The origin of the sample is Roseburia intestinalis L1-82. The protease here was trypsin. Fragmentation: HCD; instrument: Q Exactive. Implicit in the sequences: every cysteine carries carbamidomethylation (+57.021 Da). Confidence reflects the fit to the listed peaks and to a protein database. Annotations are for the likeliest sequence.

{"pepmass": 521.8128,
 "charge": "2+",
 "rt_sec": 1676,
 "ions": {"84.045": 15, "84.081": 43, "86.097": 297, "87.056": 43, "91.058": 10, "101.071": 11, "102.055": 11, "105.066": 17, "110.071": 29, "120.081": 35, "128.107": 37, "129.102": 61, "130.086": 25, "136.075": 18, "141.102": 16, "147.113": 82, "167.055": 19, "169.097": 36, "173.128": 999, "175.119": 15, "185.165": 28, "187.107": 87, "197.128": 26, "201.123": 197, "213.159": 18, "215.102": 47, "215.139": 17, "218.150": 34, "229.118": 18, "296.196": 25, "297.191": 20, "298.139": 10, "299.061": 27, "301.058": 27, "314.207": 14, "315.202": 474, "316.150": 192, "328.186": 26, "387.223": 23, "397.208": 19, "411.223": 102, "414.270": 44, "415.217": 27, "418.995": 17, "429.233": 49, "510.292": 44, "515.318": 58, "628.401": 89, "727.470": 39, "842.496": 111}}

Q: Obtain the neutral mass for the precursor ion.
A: Take the m/z, subtract 1.00728, multiply what remains by 2, and you get 1041.611 Da.

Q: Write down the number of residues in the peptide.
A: Peptide length = 10 residues.

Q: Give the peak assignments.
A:
| m/z | ion |
|---|---|
| 173.128 | a2 |
| 315.202 | y3 |
| 86.097 | L/I immonium |
| 201.123 | b2 |
| 316.150 | b3 |
| 842.496 | y8 |
| 628.401 | y6 |
| 187.107 | int DV-CO |
| 147.113 | y1 |
| 129.102 | y1-H2O |
| 515.318 | y5 |
| 429.233 | int DVIT |
| 215.102 | int DV |
| 510.292 | b5-H2O |
| 414.270 | y4 |
| 84.081 | K-NH3 immonium |
| 727.470 | y7 |
| 169.097 | int PA |
| 218.150 | y2 |
| 185.165 | int VI-CO |
| 415.217 | b4 |
| 197.128 | int VP |
| 328.186 | int IDV |
| 296.196 | int VIT-H2O |
| 130.086 | y1-NH3 |
| 387.223 | a4 |
| 297.191 | y3-H2O |
| 397.208 | b4-H2O |
| 213.159 | int VI |
| 229.118 | int ID |
| 215.139 | int IT |
| 141.102 | int PA-CO |
| 314.207 | int VIT |
| 298.139 | b3-H2O |

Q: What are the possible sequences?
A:
* SIDVITVPAK (99%)

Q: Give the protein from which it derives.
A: Beta-glucosidase (bglA, A0AAQ2Z6L0), residues 668 to 677 (not unique: other genes encoding it, 1).